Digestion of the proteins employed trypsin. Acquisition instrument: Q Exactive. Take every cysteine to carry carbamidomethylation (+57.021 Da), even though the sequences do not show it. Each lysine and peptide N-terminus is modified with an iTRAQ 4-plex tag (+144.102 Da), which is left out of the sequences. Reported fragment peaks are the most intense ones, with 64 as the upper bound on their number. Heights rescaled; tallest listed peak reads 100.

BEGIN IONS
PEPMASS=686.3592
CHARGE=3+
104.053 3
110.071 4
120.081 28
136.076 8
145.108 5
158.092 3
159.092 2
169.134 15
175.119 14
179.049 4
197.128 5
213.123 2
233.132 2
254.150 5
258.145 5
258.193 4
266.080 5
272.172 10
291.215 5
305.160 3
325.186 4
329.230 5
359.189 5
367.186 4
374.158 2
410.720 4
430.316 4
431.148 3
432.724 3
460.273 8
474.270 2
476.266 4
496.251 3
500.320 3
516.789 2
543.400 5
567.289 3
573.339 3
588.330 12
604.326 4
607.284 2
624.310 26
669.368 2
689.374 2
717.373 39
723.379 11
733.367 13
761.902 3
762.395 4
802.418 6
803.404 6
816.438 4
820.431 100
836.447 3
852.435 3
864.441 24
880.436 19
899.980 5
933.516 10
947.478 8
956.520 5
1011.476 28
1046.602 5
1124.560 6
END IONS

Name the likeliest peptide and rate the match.
1. LAMQEFM[Oxidation]ILPVGASSFR	0.95

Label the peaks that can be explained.
y1 = 175.12; y4 = 496.25; y5 = 567.29; y6 = 624.31; y7 = 723.38; y8 = 820.43; y8^2 = 410.72; y9 = 933.52; y10 = 1046.60; b1 = 258.19; b2 = 329.23; b3 = 460.27; b4 = 588.33; b5 = 717.37; b6 = 864.44; b7 = 1011.48; b8 = 1124.56; y1-NH3 = 158.09; y2-NH3 = 305.16; y6-NH3 = 607.28; y8-H2O = 802.42; y8-NH3 = 803.40; b7-CH4SO = 947.48; a5 = 689.37; a6 = 836.45; internal PV-CO = 169.13; internal PV = 197.13; internal PVG = 254.15; internal PVGA = 325.19; immonium M = 104.05; immonium F = 120.08; intact tag = 145.11

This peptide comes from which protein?
Alpha-enolase (Eno1, P17182), residues 163 to 179 (not unique: other genes encoding it, 1).

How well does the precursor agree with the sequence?
The error is -2.4 ppm relative to the theoretical m/z of 686.3609.